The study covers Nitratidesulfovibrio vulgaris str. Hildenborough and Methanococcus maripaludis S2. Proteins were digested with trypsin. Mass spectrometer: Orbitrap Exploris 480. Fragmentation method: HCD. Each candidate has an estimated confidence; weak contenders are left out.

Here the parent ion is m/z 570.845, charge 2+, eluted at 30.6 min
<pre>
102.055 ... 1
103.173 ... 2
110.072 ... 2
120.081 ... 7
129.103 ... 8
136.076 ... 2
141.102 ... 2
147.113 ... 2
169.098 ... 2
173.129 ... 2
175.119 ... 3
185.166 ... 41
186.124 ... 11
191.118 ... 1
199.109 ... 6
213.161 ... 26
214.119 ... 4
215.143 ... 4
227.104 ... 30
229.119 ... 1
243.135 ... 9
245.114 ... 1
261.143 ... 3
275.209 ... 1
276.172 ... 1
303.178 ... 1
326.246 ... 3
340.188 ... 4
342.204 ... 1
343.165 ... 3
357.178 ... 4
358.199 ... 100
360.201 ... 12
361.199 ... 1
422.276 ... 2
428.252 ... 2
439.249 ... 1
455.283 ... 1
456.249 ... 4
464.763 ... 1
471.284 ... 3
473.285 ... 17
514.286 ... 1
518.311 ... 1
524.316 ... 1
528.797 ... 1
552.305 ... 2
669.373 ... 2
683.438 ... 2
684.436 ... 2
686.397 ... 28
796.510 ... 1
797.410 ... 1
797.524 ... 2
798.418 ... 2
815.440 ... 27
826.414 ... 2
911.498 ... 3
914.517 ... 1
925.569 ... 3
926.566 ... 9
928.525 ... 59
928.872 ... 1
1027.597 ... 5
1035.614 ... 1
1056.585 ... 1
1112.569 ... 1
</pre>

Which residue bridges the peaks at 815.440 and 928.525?
The match is leucine or isoleucine (L/I): gap 113.085, residue mass 113.084.

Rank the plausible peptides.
{"LVLENVLGQR": "99%"}

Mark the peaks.
y1 +R 175.119, y2 +Q 303.178, y3 +G 360.201, y4 +L 473.285, y6 +NV 686.397, y7 +E 815.440, y8 +L 928.525, y8 2+ 464.763, y9 +V 1027.597, b2 +LV 213.161, b3 +L 326.246, b4 +E 455.283, y6-NH3 669.373, y7-NH3 798.418, y8-NH3 911.498, b5-NH3 552.305, a2 185.166, int. NV-CO 186.124, int. NV 214.119, int. LE 243.135, int. VLE 342.204, int. ENV 343.165, int. LEN 357.178, int. VLEN 456.249, immonium E 102.055